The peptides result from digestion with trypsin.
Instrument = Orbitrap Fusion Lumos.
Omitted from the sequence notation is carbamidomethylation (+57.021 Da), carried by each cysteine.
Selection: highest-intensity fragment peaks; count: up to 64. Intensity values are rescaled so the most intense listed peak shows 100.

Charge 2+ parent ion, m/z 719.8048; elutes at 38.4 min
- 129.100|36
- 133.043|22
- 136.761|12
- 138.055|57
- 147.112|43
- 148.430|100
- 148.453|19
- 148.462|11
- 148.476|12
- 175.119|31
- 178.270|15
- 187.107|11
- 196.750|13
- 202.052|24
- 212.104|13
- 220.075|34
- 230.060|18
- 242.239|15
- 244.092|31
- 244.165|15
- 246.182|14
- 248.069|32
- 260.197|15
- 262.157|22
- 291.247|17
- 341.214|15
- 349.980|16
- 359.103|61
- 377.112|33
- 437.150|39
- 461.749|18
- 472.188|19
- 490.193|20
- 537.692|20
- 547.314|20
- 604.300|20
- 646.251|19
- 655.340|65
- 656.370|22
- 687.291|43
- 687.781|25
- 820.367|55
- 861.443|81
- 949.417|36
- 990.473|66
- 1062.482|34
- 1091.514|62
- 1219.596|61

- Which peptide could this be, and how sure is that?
  CSELESENEDVK, probability 0.99

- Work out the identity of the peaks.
  133.043 -> a1; 147.112 -> y1; 220.075 -> a2; 230.060 -> b2-H2O; 246.182 -> y2; 248.069 -> b2; 359.103 -> b3-H2O; 377.112 -> b3; 472.188 -> b4-H2O; 490.193 -> b4; 604.300 -> y5; 820.367 -> y7; 949.417 -> y8; 1062.482 -> y9